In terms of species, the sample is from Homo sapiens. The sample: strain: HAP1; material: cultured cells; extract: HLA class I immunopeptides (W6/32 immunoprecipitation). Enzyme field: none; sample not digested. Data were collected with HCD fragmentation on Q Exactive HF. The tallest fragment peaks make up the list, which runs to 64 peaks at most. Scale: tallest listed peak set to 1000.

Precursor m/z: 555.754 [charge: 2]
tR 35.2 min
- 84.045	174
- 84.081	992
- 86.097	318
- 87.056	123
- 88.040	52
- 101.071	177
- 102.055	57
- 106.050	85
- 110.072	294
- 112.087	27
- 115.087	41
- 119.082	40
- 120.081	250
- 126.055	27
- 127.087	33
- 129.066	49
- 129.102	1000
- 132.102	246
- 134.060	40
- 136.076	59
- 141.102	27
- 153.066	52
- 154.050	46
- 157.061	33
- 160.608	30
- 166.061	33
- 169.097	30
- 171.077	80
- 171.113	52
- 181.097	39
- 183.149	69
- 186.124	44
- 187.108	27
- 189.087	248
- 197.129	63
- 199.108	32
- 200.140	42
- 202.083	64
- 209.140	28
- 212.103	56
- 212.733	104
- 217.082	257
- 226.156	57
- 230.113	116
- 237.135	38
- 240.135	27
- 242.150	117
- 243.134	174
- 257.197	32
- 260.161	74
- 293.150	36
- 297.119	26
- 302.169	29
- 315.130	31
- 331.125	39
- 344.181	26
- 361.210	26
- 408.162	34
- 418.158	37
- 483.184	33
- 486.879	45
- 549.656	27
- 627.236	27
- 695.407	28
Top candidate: SENSTSGSTQL
Assignment confidence: 99%
Molecular formula: C42H71N13O22
Bond coverage: 6 of 10
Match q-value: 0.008
Precursor neutral mass: 1109.493 Da
Matched peaks:
- 84.045	174 <imm E-H2O>
- 84.081	992 <?>
- 86.097	318 <imm L/I>
- 87.056	123 <imm N>
- 88.040	52 <?>
- 101.071	177 <imm Q>
- 102.055	57 <imm E>
- 106.050	85 <?>
- 110.072	294 <?>
- 112.087	27 <?>
- 115.087	41 <?>
- 119.082	40 <?>
- 120.081	250 <?>
- 126.055	27 <?>
- 127.087	33 <?>
- 129.066	49 <?>
- 129.102	1000 <?>
- 132.102	246 <y1>
- 134.060	40 <?>
- 136.076	59 <?>
- 141.102	27 <?>
- 153.066	52 <?>
- 154.050	46 <?>
- 157.061	33 <?>
- 160.608	30 <?>
- 166.061	33 <?>
- 169.097	30 <?>
- 171.077	80 <?>
- 171.113	52 <?>
- 181.097	39 <?>
- 183.149	69 <?>
- 186.124	44 <?>
- 187.108	27 <?>
- 189.087	248 <a2>
- 197.129	63 <?>
- 199.108	32 <?>
- 200.140	42 <?>
- 202.083	64 <?>
- 209.140	28 <?>
- 212.103	56 <?>
- 212.733	104 <?>
- 217.082	257 <b2>
- 226.156	57 <?>
- 230.113	116 <?>
- 237.135	38 <?>
- 240.135	27 <?>
- 242.150	117 <y2-H2O>
- 243.134	174 <y2-NH3>
- 257.197	32 <?>
- 260.161	74 <y2>
- 293.150	36 <?>
- 297.119	26 <?>
- 302.169	29 <?>
- 315.130	31 <?>
- 331.125	39 <b3>
- 344.181	26 <y3-NH3>
- 361.210	26 <y3>
- 408.162	34 <?>
- 418.158	37 <b4>
- 483.184	33 <?>
- 486.879	45 <?>
- 549.656	27 <?>
- 627.236	27 <?>
- 695.407	28 <?>